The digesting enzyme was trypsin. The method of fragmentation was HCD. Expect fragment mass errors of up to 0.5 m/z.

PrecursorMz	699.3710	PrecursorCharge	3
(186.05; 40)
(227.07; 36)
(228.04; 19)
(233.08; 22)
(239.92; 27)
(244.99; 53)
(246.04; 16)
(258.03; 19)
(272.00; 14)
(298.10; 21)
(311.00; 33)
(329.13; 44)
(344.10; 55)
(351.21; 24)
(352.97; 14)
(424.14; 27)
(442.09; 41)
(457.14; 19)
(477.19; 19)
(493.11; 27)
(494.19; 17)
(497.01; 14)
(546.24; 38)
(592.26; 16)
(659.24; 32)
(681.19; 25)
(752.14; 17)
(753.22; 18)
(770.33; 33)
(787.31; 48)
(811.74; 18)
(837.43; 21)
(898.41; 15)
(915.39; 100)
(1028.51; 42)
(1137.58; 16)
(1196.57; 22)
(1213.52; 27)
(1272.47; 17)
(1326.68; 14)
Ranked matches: {"EQALQEALGQLQQLELER": 0.99}
Modified residues: none | Formula: C89H150N26O32 | Monoisotopic mass: 2095.0909 Da | Precursor neutral mass: 2095.091 Da
Peaks accounted for:
| m/z | ion |
|---|---|
| 546.24 | y4 |
| 659.24 | y5 |
| 787.31 | y6 |
| 915.39 | y7 |
| 1028.51 | y8 |
| 1213.52 | y10 |
| 1326.68 | y11 |
| 258.03 | b2 |
| 329.13 | b3 |
| 442.09 | b4 |
| 770.33 | b7 |
| 898.41 | y7-NH3 |
| 1196.57 | y10-NH3 |
| 239.92 | b2-H2O |
| 311.00 | b3-H2O |
| 424.14 | b4-H2O |
| 681.19 | b6-H2O |
| 753.22 | b7-NH3 |